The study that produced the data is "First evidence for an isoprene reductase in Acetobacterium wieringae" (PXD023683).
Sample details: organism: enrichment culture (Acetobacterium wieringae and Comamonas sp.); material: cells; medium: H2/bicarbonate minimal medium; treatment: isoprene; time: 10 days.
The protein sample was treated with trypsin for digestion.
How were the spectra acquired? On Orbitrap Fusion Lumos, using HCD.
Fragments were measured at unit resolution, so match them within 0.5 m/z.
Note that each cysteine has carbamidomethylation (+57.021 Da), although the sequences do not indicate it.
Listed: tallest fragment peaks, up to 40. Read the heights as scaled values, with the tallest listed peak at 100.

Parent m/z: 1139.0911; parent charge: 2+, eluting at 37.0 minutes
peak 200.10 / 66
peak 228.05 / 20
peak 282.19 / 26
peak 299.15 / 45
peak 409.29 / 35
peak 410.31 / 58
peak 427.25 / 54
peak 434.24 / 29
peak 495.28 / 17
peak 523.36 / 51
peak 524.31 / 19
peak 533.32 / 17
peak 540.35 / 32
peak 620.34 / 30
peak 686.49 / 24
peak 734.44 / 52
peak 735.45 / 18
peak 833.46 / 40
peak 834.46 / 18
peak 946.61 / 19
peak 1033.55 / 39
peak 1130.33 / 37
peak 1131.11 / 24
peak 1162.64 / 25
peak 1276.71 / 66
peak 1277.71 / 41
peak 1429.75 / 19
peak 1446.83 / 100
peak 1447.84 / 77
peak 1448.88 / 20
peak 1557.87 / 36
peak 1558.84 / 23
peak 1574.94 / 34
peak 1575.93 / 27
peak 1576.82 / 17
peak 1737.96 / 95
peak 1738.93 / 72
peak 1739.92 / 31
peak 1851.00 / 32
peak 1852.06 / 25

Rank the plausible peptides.
QVAQIYQGINESLVNSVDATK, almost certain, 99%

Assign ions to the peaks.
  1446.83 y14
  1737.96 y16
  1447.84 y14 13C
  1738.93 y16 13C
  1276.71 y12
  200.10 a2
  410.31 b4-NH3
  427.25 b4
  734.44 y7
  523.36 b5-NH3
  299.15 b3
  1277.71 y12 13C
  833.46 y8
  1033.55 y10
  1130.33 parent-H2O²⁺
  409.29 b4-H2O
  1574.94 y15
  1851.00 y17
  540.35 b5
  620.34 y6
  434.24 y4
  1575.93 y15 13C
  282.19 b3-NH3
  1852.06 y17 13C
  1162.64 y11
  686.49 b6-NH3 or y13-H2O²⁺
  228.05 b2
  1429.75 y14-NH3
  524.31 b5-NH3 13C
  946.61 y9
  735.45 y7 13C
  834.46 y8 13C
  533.32 y5

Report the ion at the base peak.
For m/z 1446.83, the assignment is y14: the last 14 residues (GINESLVNSVDATK), charge 1+.